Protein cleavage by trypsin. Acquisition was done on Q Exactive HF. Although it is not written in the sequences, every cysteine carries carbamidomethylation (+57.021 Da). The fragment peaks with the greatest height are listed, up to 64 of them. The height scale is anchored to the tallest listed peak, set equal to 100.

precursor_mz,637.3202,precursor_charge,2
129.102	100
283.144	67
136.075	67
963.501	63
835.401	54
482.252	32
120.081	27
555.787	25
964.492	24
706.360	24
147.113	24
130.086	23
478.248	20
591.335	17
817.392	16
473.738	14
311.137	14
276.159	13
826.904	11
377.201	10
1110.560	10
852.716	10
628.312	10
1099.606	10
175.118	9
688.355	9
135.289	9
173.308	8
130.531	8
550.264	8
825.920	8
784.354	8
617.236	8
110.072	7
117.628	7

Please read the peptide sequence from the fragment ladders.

The precursor's neutral mass is 1272.626 Da, given m/z 637.3202 and charge 2+.

With water plus a proton (19.018) as the starting point, the y ladder from the C-terminus reads:
y1 147.113: +128.095 = K
y2 276.159: +129.046 = E
y3 377.201: +101.042 = T
y4 478.248: +101.047 = T
y5 591.335: +113.087 = L/I
y6 706.360: +115.025 = D
y7 835.401: +129.041 = E
y8 963.501: +128.100 = K
y9 1110.560: +147.059 = F
Gap from the last y ion to MH+: 163.07 = Y

Matched to YFKEDITTEK, 1272.624 Da calc. The mass differences alone cannot distinguish L from I.

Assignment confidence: confident, 99%
Identified fragments: immonium F (120.08), y1-H2O (129.10), y1-NH3 (130.09), immonium Y (136.08), y1 (147.11), y2 (276.16), a2 (283.14), b2 (311.14), y3 (377.20), y8-NH3++ (473.74), y4 (478.25), y8++ (482.25), b4-H2O (550.26), y9++ (555.79), y5 (591.34), p-H2O++ (628.31), y6-H2O (688.36), y6 (706.36), y7-H2O (817.39), y7 (835.40), y8 (963.50), y9 (1110.56)